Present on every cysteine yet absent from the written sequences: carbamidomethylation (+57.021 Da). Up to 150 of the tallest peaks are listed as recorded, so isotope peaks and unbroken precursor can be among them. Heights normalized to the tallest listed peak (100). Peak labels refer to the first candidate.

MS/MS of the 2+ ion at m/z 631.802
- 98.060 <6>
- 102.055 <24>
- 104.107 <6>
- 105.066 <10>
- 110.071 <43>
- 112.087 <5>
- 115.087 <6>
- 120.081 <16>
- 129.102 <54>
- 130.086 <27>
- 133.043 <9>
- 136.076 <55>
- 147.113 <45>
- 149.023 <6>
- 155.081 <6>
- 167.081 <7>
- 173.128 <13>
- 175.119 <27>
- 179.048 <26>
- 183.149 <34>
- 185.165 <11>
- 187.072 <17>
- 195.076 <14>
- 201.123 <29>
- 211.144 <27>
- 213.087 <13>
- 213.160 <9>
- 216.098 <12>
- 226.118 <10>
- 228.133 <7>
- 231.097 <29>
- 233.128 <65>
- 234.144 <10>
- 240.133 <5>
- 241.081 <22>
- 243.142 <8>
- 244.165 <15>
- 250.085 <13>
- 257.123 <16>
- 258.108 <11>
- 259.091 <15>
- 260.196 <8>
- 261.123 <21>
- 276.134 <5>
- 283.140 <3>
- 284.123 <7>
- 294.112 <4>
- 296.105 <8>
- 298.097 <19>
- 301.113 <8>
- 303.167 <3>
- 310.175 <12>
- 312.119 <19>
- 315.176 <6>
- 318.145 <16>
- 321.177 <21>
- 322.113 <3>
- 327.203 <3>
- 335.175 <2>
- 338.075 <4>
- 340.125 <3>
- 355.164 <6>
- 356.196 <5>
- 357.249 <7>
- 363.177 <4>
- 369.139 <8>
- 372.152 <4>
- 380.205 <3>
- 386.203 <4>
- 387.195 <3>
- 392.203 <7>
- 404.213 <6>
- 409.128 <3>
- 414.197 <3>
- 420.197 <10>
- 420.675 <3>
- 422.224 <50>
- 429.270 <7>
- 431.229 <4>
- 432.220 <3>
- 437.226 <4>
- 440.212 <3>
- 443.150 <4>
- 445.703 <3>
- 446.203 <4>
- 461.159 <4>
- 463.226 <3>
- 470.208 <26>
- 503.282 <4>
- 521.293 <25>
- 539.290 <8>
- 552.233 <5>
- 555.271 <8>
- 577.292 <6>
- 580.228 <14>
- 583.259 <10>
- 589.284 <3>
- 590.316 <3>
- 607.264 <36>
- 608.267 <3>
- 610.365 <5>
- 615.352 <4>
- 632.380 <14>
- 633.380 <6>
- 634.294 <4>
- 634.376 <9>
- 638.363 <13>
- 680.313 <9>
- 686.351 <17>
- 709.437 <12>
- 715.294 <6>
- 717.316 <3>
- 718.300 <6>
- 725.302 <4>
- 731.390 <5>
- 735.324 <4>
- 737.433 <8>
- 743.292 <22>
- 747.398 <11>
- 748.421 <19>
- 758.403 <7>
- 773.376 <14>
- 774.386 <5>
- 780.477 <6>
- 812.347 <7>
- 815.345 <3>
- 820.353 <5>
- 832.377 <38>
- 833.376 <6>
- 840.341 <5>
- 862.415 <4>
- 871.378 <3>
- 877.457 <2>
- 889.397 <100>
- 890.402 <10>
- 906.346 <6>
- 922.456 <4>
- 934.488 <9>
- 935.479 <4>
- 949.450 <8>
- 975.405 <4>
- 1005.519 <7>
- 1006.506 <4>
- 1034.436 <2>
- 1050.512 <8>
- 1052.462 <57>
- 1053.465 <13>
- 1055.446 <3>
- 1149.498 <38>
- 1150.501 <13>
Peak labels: 147.113 y1, 310.175 y2, 470.208 y3, 607.264 y4, 735.324 y5, 832.377 y6, 889.397 y7, 1052.462 y8, 211.144 b2, 431.229 b4, 129.102 y1-H2O, 130.086 y1-NH3, 718.300 y5-NH3, 815.345 y6-NH3, 356.196 b3-H2O, 183.149 a2, 283.140 int. GPQ, 318.145 int. PYG, 363.177 int. PQH, 420.197 int. GPQH, 446.203 int. YGPQ, 461.159 int. HCY, 680.313 int. PYGPQH, 110.071 immonium H, 133.043 immonium C(cam), 136.076 immonium Y, 608.267 y4 M+1, 833.376 y6 M+1, 890.402 y7 M+1, 1053.465 y8 M+1
Sequence: LPYGPQHCYK (very high)
Mods: only the fixed ones; Chemical formula: C58H83N15O15S; Theoretical neutral mass: 1261.5914 Da; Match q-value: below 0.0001; Protein: DUF3421 domain-containing protein (G4V7P2); Measured neutral mass: 1261.589 Da; Stretches of unproven order: L1-P2

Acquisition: The sample analysed here came from Schistosoma mansoni. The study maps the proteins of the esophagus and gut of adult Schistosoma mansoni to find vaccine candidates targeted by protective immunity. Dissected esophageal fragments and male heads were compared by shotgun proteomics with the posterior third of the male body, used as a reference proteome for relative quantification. Recorded for this sample: material: male posterior third (back end); time: adult, 45 days after mouse infection; sex: male. Digestion protease: trypsin.